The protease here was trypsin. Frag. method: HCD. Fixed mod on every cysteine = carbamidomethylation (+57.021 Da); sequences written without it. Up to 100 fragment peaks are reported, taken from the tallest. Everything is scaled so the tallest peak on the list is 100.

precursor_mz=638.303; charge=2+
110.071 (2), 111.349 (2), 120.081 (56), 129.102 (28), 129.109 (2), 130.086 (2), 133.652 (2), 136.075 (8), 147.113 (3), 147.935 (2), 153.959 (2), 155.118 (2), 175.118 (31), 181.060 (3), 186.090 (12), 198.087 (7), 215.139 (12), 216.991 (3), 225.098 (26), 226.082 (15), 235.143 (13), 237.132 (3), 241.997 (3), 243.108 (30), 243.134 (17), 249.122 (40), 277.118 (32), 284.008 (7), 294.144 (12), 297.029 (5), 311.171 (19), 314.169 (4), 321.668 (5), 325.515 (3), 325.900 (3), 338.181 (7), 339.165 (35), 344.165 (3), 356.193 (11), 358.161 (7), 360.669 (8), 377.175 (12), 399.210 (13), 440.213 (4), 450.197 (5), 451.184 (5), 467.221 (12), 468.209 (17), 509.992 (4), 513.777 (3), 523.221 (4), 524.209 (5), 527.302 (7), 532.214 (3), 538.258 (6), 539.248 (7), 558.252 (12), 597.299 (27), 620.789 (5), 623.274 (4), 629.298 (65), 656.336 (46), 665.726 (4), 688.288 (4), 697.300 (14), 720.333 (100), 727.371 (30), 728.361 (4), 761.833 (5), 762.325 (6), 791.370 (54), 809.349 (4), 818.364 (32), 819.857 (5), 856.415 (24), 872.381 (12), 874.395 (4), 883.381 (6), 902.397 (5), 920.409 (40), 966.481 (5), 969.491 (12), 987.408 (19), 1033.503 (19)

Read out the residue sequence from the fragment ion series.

Converting the precursor at m/z 638.303 (2+) to neutral mass gives 1274.591 Da.

y ions read from the C-terminal end; the starting point is water plus a proton (19.018):
y1 175.118: +156.100 = R
y3 377.175: +202.057 = possibly D + S
y4 524.209: +147.034 = M(+15.99)
y5 623.274: +99.065 = V
y6 720.333: +97.059 = P
y7 791.370: +71.037 = A
y8 920.409: +129.039 = E
y9 1033.503: +113.094 = L/I
MH+ exceeds the last y ion by 242.10, corresponding to possibly N + Q

We read the b series from the N-terminus, starting from a proton (1.007):
b2 243.108: +242.101 = possibly N + Q
b3 356.193: +113.085 = L/I

These singly charged ions give only part of the sequence: [gap 242.101]LEAPVM(ox)[gap 202.057]R. L is written for L/I.

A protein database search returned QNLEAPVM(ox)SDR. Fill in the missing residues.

QN accounts for the 242.101 gap (calc. 242.102).
SD accounts for the 202.057 gap (calc. 202.059).
The peptide's calculated mass is 1274.593 Da.

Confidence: 99%
Interpreted peaks:
ion	m/z
y6	720.333
parent-H2O 2+	629.298
y7	791.370
y6-CH4SO	656.336
y8	920.409
b3-NH3	339.165
y1	175.118
y7-CH4SO	727.371
b2	243.108
b2-H2O	225.098
y8-CH4SO	856.415
y9	1033.503
b4-NH3	468.209
int LE	243.134
b2-NH3	226.082
y9-CH4SO	969.491
int LE-CO	215.139
y3	377.175
b4-H2O	467.221
b3	356.193
y6 2+	360.669
b3-H2O	338.181
b5-NH3	539.248
b5-H2O	538.258
y4	524.209
y8-H2O	902.397
y5	623.274
int LEA	314.169
int PVM(ox)	344.165